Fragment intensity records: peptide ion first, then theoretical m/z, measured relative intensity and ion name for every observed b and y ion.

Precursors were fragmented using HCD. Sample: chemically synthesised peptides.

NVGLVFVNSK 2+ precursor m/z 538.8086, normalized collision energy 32
#1 147.113 : 20 = y1
#2 214.119 : 519 = b2
#3 234.145 : 50 = y2
#4 271.140 : 240 = b3
#5 348.188 : 260 = y3
#6 384.224 : 70 = b4
#7 447.256 : 170 = y4
#8 483.293 : 10 = b5
#9 594.325 : 360 = y5
#10 630.361 : 20 = b6
#11 693.393 : 330 = y6
#12 806.477 : 110 = y7
#13 863.499 : 999 = y8
#14 962.567 : 10 = y9

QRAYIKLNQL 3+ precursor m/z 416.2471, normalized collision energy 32
#1 132.102 : 539 = y1
#2 260.137 : 30 = b4(2+)
#3 285.167 : 160 = b2
#4 356.204 : 240 = b3
#5 380.727 : 30 = b6(2+)
#6 437.269 : 230 = b7(2+)
#7 494.290 : 250 = b8(2+)
#8 519.267 : 769 = b4
#9 558.320 : 40 = b9(2+)
#10 632.352 : 999 = b5
#11 760.446 : 260 = b6
#12 873.531 : 40 = b7

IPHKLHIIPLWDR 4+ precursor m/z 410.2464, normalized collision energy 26
#1 175.119 : 200 = y1
#2 211.144 : 60 = b2
#3 238.616 : 40 = y3(2+)
#4 290.146 : 280 = y2
#5 318.208 : 60 = b8(3+)
#6 343.685 : 60 = y5(2+)
#7 350.559 : 30 = b9(3+)
#8 363.724 : 130 = b6(2+)
#9 420.266 : 420 = b7(2+)
#10 476.225 : 999 = y3
#11 476.808 : 599 = b8(2+)
#12 525.335 : 240 = b9(2+)
#13 581.877 : 50 = b10(2+)
#14 589.309 : 80 = y4
#15 686.362 : 110 = y5
#16 726.441 : 40 = b6
#17 839.525 : 60 = b7
#18 952.609 : 30 = b8

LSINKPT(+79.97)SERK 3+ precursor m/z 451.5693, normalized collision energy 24
#1 147.113 : 30 = y1
#2 201.123 : 200 = b2
#3 303.214 : 20 = y2
#4 463.229 : 50 = y7(2+)
#5 519.289 : 50 = y4
#6 520.250 : 340 = y8(2+)
#7 576.792 : 699 = y9(2+)
#8 620.308 : 999 = y10(2+)
#9 797.355 : 90 = y6

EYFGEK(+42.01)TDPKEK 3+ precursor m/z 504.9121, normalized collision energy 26
#1 147.113 : 30 = y1
#2 251.155 : 260 = y4(2+)
#3 276.155 : 30 = y2
#4 293.113 : 50 = b2
#5 359.193 : 20 = y6(2+)
#6 404.250 : 10 = y3
#7 444.245 : 220 = y7(2+)
#8 501.303 : 290 = y4
#9 508.767 : 80 = y8(2+)
#10 537.277 : 999 = y9(2+)
#11 555.243 : 20 = b9(2+)
#12 610.812 : 709 = y10(2+)
#13 616.330 : 60 = y5
#14 692.343 : 30 = y11(2+)
#15 717.378 : 120 = y6
#16 887.483 : 50 = y7
#17 1073.547 : 10 = y9

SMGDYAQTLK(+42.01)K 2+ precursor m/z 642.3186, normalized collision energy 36
#1 147.113 : 480 = y1
#2 219.080 : 539 = b2
#3 276.101 : 160 = b3
#4 317.218 : 999 = y2
#5 391.128 : 150 = b4
#6 430.302 : 370 = y3
#7 531.350 : 549 = y4
#8 659.409 : 240 = y5
#9 730.446 : 599 = y6
#10 893.509 : 380 = y7
#11 1008.536 : 120 = y8
#12 1065.557 : 839 = y9

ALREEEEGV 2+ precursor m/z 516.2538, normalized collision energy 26
#1 118.086 : 290 = y1
#2 175.108 : 699 = y2
#3 185.128 : 40 = b2
#4 304.150 : 60 = y3
#5 341.230 : 60 = b3
#6 364.682 : 50 = b6(2+)
#7 429.204 : 90 = b7(2+)
#8 433.193 : 20 = y4
#9 457.714 : 110 = b8(2+)
#10 470.272 : 30 = b4
#11 599.315 : 150 = b5
#12 728.357 : 460 = b6
#13 847.379 : 80 = y7
#14 857.400 : 999 = b7
#15 914.421 : 669 = b8

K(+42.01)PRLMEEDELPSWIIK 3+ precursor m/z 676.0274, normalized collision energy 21
#1 147.113 : 40 = y1
#2 260.197 : 20 = y2
#3 372.226 : 300 = y6(2+)
#4 399.221 : 40 = b6(2+)
#5 428.768 : 70 = y7(2+)
#6 463.742 : 80 = b7(2+)
#7 521.255 : 190 = b8(2+)
#8 585.777 : 759 = b9(2+)
#9 642.319 : 559 = b10(2+)
#10 646.392 : 30 = y5
#11 668.391 : 20 = b5
#12 734.361 : 10 = b12(2+)
#13 743.445 : 999 = y6
#14 797.434 : 30 = b6
#15 856.529 : 110 = y7
#16 883.943 : 60 = b14(2+)
#17 926.476 : 40 = b7
#18 940.485 : 20 = b15(2+)
#19 985.572 : 50 = y8
#20 1041.503 : 40 = b8
#21 1100.599 : 40 = y9
#22 1170.546 : 260 = b9
#23 1283.630 : 110 = b10

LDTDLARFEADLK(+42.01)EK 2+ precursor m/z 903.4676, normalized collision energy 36
#1 147.113 : 200 = y1
#2 229.118 : 160 = b2
#3 276.155 : 220 = y2
#4 330.166 : 40 = b3
#5 445.193 : 30 = b4
#6 446.261 : 260 = y3
#7 531.267 : 30 = b9(2+)
#8 559.345 : 220 = y4
#9 681.375 : 50 = y11(2+)
#10 745.409 : 40 = y6
#11 785.415 : 50 = b7
#12 789.412 : 170 = y13(2+)
#13 932.484 : 30 = b8
#14 1061.526 : 120 = b9
#15 1132.563 : 90 = b10
#16 1247.590 : 999 = b11
#17 1360.674 : 200 = b12
#18 1530.780 : 100 = b13

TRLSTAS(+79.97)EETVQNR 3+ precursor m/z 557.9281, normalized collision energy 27
#1 175.119 : 110 = y1
#2 258.156 : 40 = b2
#3 258.648 : 50 = y4(2+)
#4 289.162 : 230 = y2
#5 309.172 : 120 = y5(2+)
#6 373.693 : 40 = y6(2+)
#7 417.220 : 959 = y3
#8 458.272 : 120 = b4
#9 516.289 : 629 = y4
#10 528.224 : 150 = b9(2+)
#11 578.748 : 60 = b10(2+)
#12 617.337 : 999 = y5
#13 746.379 : 619 = y6
#14 797.355 : 200 = b7
#15 875.422 : 190 = y7
#16 926.398 : 260 = b8
#17 1055.441 : 160 = b9

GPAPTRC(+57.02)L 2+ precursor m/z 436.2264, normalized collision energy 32
#1 132.102 : 40 = y1
#2 155.081 : 500 = b2
#3 226.119 : 110 = b3
#4 292.133 : 20 = y2
#5 323.671 : 210 = y5(2+)
#6 448.234 : 40 = y3
#7 549.281 : 120 = y4
#8 646.334 : 999 = y5
#9 717.371 : 420 = y6

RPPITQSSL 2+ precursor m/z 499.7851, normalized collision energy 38
#1 132.102 : 719 = y1
#2 219.134 : 649 = y2
#3 232.653 : 10 = b4(2+)
#4 254.161 : 330 = b2
#5 283.176 : 70 = b5(2+)
#6 306.166 : 50 = y3
#7 347.206 : 50 = b6(2+)
#8 351.214 : 60 = b3
#9 390.722 : 50 = b7(2+)
#10 434.225 : 20 = y4
#11 464.298 : 999 = b4
#12 565.346 : 659 = b5
#13 693.404 : 589 = b6
#14 745.409 : 60 = y7
#15 780.436 : 330 = b7
#16 867.468 : 220 = b8

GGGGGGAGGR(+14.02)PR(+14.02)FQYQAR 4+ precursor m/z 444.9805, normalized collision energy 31
#1 115.050 : 270 = b2
#2 172.072 : 80 = b3
#3 175.119 : 50 = y1
#4 229.093 : 30 = b4
#5 455.250 : 110 = y11(3+)
#6 478.929 : 150 = y12(3+)
#7 497.936 : 360 = y13(3+)
#8 516.943 : 699 = y14(3+)
#9 535.950 : 759 = y15(3+)
#10 537.278 : 20 = y4
#11 540.291 : 60 = y8(2+)
#12 554.957 : 999 = y16(3+)
#13 573.964 : 40 = y17(3+)
#14 665.337 : 20 = y5
#15 766.379 : 10 = b16(2+)
#16 812.405 : 10 = y6